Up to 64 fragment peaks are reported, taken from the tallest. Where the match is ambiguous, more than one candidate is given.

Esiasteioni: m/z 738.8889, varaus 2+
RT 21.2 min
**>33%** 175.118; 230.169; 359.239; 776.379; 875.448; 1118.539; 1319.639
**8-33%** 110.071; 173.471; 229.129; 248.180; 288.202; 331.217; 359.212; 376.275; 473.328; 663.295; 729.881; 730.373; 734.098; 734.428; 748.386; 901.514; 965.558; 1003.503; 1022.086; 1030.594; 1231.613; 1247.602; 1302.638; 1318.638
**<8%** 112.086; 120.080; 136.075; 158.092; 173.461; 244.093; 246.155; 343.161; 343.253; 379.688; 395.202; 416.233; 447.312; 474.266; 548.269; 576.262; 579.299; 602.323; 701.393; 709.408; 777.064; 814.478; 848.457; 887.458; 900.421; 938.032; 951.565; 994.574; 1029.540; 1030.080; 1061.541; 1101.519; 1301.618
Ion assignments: 175.118 (y1), 246.155 (y2), 359.239 (y3), 474.266 (y4), 602.323 (y5), 701.393 (y6), 814.478 (y7), 901.514 (y8), 1061.541 (y9), 359.212 (b1), 416.233 (b2), 576.262 (b3), 663.295 (b4), 776.379 (b5), 875.448 (b6), 1003.503 (b7), 1118.539 (b8), 1231.613 (b9), 158.092 (y1-NH3), 229.129 (y2-NH3), 331.217 (a1), 548.269 (a3), 748.386 (a5), 729.881 (parent-H2O++), 730.373 (parent-NH3++), 244.093 (QD internal), 343.161 (VQD internal), 112.086 (imm. R-NH3), 230.169 (intact tag)
Sequences that fit:
#1 (tmt)-EGC(cam)SLVQDIAR, probability 99%
Modified residues: a TMT 6/10/11-plex tag on the N-terminus and carbamidomethylation on C3
Elemental formula: C58[13C]4H106N17[15N]O21S
Calculated mass: 1475.7605 Da
Intensity explained: 59%
Cleavages seen: 10 of 10
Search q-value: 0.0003
Protein match: TOG domain-containing protein (CTHT_0033610, G0S5U1)
Stretches of unproven order: none

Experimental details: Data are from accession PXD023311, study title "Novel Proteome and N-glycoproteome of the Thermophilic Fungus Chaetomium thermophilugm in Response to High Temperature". The sample derives from Thermochaetoides thermophila. Conditions of this sample: strain: CGMCC 3.17990; material: mycelium; medium: CCM medium; time: 3 days growth; temperature: 30, 50 and 55 °C mixed in one TMT set; fraction: 11. Proteins were digested with trypsin. MS instrument: Q Exactive Plus | fragmentation: HCD.